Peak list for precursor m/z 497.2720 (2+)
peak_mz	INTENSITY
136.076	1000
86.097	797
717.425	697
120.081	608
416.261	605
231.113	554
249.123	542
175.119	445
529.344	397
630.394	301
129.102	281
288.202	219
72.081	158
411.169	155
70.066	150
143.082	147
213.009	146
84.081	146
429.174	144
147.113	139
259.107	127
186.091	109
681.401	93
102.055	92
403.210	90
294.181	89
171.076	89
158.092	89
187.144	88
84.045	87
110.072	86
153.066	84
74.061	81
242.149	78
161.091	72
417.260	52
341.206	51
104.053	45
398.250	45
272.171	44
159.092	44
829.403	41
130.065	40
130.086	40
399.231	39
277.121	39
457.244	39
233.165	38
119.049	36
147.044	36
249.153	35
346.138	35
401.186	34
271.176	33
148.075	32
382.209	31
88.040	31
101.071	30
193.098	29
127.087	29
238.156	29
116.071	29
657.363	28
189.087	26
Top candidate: EFSTIQLR
Estimated probability: 0.99
Also possible: none
PTMs: none
Error: +0.4 ppm
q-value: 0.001
Protein match: C-1-tetrahydrofolate synthase, cytoplasmic (DPMN_089028, A0A9D4KVM2)
Organism: Dreissena polymorpha
Neutral mass: 992.529 Da
Marked peaks:
  74.061 immonium T
  84.045 immonium E-H2O
  86.097 immonium L/I
  101.071 immonium Q
  102.055 a(1)
  120.081 immonium F
  158.092 y(1)-NH3
  161.091 int. ST-CO
  171.076 int. ST-H2O
  175.119 y(1)
  189.087 int. ST
  242.149 int. IQ
  249.123 a(2)
  259.107 b(2)-H2O
  271.176 y(2)-NH3
  277.121 b(2)
  288.202 y(2)
  346.138 b(3)-H2O
  398.250 y(3)-H2O
  399.231 y(3)-NH3
  416.261 y(3)
  529.344 y(4)
  630.394 y(5)
  717.425 y(6)

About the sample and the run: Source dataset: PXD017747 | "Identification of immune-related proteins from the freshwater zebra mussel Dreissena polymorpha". Sample: Dreissena polymorpha. The proteins had been digested by trypsin. Instrument used: Q Exactive HF.